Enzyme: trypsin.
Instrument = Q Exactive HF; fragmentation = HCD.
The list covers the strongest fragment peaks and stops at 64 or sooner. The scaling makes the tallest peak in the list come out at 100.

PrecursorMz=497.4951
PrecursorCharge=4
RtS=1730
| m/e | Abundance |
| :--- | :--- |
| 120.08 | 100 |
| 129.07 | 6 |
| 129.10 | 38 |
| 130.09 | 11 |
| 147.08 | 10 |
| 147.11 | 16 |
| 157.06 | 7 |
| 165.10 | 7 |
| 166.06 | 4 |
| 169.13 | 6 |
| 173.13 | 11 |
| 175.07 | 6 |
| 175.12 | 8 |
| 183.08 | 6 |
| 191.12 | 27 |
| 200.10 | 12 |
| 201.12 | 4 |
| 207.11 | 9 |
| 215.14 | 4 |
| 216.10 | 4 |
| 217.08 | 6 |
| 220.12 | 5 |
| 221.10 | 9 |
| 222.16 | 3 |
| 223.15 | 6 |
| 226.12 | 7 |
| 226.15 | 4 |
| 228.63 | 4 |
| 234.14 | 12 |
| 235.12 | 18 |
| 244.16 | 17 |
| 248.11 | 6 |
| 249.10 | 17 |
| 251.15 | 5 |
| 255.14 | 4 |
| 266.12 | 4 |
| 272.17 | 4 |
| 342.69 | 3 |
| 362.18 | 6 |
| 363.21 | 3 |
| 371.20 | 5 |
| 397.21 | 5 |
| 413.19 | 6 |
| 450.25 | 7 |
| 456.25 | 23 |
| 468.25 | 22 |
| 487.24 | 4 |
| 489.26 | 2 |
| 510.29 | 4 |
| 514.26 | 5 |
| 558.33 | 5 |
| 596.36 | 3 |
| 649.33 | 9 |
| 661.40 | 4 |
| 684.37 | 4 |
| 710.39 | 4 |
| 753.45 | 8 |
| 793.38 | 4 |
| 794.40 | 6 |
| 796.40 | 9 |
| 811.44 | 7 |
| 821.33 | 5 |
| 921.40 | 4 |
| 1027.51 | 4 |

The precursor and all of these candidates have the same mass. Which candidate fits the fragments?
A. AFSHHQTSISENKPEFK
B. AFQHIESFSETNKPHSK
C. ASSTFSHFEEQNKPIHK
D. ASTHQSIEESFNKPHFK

B (AFQHIESFSETNKPHSK).

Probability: 0.95
Fragment annotation:
mz,ion
120.08,imm F
129.10,y1-H2O
130.09,y1-NH3
147.11,y1
191.12,a2
226.12,y4-NH3++
234.14,y2
363.21,internal-KPH
371.20,y3
413.19,internal-FQH
450.25,y4-H2O
468.25,y4
514.26,y9++
710.39,y6
811.44,y7
1027.51,y9